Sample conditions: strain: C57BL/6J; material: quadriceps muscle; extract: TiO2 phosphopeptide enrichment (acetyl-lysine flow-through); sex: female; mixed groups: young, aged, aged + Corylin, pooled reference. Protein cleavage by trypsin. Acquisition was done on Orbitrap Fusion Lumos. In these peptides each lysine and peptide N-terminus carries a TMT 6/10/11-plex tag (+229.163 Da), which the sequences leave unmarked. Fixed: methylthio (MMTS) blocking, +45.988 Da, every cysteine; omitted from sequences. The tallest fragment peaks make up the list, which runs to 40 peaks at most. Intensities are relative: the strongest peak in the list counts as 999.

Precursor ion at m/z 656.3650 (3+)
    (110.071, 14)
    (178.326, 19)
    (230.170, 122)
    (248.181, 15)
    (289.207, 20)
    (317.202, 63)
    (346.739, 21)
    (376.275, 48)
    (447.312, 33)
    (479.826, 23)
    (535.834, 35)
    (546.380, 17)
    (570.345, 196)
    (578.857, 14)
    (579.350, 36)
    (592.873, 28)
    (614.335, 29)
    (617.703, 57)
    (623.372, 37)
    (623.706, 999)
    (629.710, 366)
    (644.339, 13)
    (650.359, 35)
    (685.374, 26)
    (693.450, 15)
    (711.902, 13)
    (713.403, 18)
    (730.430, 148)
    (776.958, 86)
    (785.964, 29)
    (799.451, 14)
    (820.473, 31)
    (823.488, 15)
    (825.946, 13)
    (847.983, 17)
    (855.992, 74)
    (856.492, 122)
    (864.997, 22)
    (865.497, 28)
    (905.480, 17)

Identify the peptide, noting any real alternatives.
SPAEVKS(ph)PGEAK
Chance of being right: 0.99

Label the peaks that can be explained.
- 376.275: y1+
- 447.312: y2+
- 730.430: y5+
- 825.946: y11++
- 317.202: b1+
- 614.335: b4+
- 713.403: b5+
- 535.834: b6++
- 799.451: y6-H3PO4+
- 578.857: y7-H3PO4++
- 776.958: y11-H3PO4++
- 570.345: b7-H3PO4++
- 711.902: b10-H3PO4++
- 289.207: a1+
- 623.706: precursor-H3PO4+++
- 650.359: precursor-H2O+++
- 230.170: whole tag